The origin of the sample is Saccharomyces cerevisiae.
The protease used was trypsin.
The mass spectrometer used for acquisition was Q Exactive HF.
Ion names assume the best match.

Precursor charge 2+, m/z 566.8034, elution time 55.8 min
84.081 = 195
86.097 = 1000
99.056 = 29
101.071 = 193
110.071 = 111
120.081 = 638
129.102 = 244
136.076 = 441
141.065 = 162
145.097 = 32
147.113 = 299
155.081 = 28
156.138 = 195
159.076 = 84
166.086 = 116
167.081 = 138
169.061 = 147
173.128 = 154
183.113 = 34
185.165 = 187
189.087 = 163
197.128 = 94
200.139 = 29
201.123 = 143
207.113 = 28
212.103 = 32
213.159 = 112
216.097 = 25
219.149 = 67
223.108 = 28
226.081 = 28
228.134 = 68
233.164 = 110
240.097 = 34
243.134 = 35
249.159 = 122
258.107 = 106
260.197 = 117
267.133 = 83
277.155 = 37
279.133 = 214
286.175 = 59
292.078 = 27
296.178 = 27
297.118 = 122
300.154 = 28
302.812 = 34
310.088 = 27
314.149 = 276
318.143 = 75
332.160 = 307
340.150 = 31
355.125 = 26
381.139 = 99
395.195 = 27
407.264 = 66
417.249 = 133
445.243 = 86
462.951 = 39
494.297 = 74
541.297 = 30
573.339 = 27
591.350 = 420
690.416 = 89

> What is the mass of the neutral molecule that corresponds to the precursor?
1131.592 Da, from (m/z − 1.00728) × 2.

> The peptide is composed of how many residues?
Number of residues: 10.

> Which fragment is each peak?
86.097 = immonium L/I, 120.081 = immonium F, 591.350 = y5, 332.160 = int(PSF), 147.113 = y1, 314.149 = b3, 129.102 = y1-H2O, 84.081 = immonium K-NH3, 101.071 = immonium Q, 169.061 = b2-NH3, 297.118 = b3-NH3, 260.197 = y2, 258.107 = int(QE), 197.128 = int(VP), 690.416 = y6, 445.243 = int(PSFL), 494.297 = y4, 407.264 = y3, 240.097 = int(QE-H2O), 296.178 = y5^2, 573.339 = y5-H2O

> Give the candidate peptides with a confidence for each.
ANQEVPSFLK
How sure: firm

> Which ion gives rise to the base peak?
The signal at m/z 86.097 corresponds to immonium L/I, namely the immonium ion of leucine or isoleucine.

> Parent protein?
ATP-dependent RNA helicase DED1 (DED1, P06634), residues 521 to 530.